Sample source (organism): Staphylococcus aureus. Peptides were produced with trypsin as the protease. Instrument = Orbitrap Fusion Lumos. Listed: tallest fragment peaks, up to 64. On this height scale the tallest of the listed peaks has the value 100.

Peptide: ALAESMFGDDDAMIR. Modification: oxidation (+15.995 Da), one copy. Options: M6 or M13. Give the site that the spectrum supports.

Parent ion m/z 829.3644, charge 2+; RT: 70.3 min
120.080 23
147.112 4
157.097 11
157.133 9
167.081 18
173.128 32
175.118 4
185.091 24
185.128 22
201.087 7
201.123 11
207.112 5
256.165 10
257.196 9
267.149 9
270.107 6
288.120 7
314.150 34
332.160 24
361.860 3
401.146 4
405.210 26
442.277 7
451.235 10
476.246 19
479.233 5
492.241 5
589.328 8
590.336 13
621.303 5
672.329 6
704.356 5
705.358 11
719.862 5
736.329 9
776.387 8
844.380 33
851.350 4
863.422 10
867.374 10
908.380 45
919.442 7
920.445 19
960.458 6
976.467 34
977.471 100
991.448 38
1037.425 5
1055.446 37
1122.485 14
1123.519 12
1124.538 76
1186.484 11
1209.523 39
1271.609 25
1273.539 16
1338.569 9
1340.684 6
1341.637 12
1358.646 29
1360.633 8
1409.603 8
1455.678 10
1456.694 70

M13 fits y6 at 736.329, y8 at 908.380 and y9 at 1055.446; the alternative, M6, fails to. The modified site is M13, giving ALAESMFGDDDAM[Oxidation]IR.

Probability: 99%
Fragment matches: imm F (120.080) | a2 (157.133) | y1 (175.118) | b2 (185.128) | b3 (256.165) | y4-CH4SO (442.277) | y5 (621.303) | y6-CH4SO (672.329) | y6 (736.329) | y8-CH4SO (844.380) | y7 (851.350) | y8 (908.380) | y9-CH4SO (991.448) | b10 (1037.425) | y9 (1055.446) | y10-CH4SO (1122.485) | y10 (1186.484) | y11-CH4SO (1209.523) | y12-CH4SO (1338.569) | y13-CH4SO (1409.603)
Another precursor seems to contribute: TVPSFFGGSADLAGSNK, charge 2, m/z 827.91; its peaks: y1 (147.112) | b2 (201.123) | y4 (405.210) | y5 (476.246) | y6 (589.328) | y7 (704.356) | y10 (919.442) | y11 (976.467)